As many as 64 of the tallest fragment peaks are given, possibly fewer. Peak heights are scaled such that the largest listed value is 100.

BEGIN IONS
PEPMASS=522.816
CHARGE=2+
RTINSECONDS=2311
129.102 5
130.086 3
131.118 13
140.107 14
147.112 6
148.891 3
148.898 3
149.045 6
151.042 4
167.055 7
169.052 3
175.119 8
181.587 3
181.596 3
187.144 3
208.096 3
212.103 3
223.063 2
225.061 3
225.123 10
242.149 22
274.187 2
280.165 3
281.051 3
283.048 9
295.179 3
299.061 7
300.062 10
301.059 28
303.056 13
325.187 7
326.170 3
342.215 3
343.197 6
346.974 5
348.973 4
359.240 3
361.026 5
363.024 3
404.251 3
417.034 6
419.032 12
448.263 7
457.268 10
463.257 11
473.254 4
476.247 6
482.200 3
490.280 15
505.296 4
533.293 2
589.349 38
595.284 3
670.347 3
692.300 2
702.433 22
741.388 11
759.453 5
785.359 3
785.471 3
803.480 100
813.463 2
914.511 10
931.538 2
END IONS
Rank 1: LQTIVMK[Propionyl]R
ID confidence: 90%
PTMs: propionylation on K7
Formula: C46H85N13O12S
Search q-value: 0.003
Precursor neutral mass: 1043.617 Da
Order not fixed by the main ion series: none
Assignments: y1 = 175.12; b2-NH3 = 225.12; b2 = 242.15; y4^2 = 295.18; b3-H2O = 325.19; b3-NH3 = 326.17; y2-NH3 = 342.22; b3 = 343.20; y2 = 359.24; y7-H2O^2 = 457.27; y3-NH3 = 473.25; y3 = 490.28; y4 = 589.35; y5 = 702.43; y6-H2O = 785.47; y6 = 803.48; y7-NH3 = 914.51; y7 = 931.54

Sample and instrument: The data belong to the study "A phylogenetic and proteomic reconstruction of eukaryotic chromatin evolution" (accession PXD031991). Experimental condition: organism: Acanthamoeba castellanii; extract: acid-extracted histones. Digestion protease: trypsin. Acquisition details: instrument Orbitrap Fusion Lumos, fragmentation HCD.